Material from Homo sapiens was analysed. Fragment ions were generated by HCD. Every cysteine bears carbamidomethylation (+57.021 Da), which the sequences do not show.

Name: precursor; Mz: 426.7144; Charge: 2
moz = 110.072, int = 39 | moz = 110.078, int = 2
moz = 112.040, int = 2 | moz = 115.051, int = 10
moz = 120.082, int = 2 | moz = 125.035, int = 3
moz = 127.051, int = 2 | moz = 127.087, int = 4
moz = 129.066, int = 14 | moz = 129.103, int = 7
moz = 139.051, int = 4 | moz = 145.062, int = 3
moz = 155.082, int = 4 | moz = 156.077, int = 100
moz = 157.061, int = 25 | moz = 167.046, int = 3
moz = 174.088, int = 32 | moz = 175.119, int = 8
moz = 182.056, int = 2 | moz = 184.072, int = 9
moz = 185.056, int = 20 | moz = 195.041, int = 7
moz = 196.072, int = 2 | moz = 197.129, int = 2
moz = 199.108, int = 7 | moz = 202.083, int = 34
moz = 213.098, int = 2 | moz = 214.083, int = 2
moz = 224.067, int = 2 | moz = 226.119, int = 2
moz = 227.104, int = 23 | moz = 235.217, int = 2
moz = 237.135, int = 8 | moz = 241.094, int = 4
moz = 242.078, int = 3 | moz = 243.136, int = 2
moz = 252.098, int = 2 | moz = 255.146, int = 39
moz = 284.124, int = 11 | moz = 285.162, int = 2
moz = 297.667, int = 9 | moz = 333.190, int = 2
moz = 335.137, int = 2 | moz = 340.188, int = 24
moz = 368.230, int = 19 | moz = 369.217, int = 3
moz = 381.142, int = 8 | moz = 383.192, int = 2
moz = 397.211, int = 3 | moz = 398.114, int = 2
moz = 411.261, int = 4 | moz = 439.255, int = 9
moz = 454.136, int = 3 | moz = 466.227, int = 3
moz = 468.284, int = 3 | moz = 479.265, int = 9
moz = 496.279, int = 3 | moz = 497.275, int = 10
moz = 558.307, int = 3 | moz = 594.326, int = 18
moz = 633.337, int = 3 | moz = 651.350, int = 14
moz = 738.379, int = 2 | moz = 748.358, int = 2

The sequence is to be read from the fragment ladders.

The precursor appears at m/z 426.7144 with charge 2+; its neutral mass is 851.414 Da.

The y ladder begins at 19.018 (water plus a proton) and is read from the C-terminus:
y1 156.077: +137.059 = H
y2 255.146: +99.069 = V
y3 368.230: +113.084 = L/I
y4 497.275: +129.045 = E
y5 594.326: +97.051 = P
y6 651.350: +57.024 = G
y7 738.379: +87.029 = S
From the last y ion up to MH+: 114.04 = N

Matched to NSGPEIVH, 851.414 Da calc. The masses do not tell L from I, so that choice is not read from the ladders.

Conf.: 0.99
Interpreted peaks:
110.072  Imm-H
127.051  int SG-H2O
127.087  int GP-CO
145.062  int SG
155.082  int GP
156.077  y_1
174.088  a_2
184.072  b_2-H2O
185.056  b_2-NH3
199.108  int PE-CO
202.083  b_2
227.104  int PE
237.135  y_2-H2O
241.094  b_3-H2O
242.078  b_3-NH3
243.136  int EI
255.146  y_2
284.124  int GPE
297.667  y_5(2+)
340.188  int PEI
368.230  y_3
397.211  int GPEI
439.255  int PEIV
479.265  y_4-H2O
497.275  y_4
594.326  y_5
633.337  y_6-H2O
651.350  y_6
738.379  y_7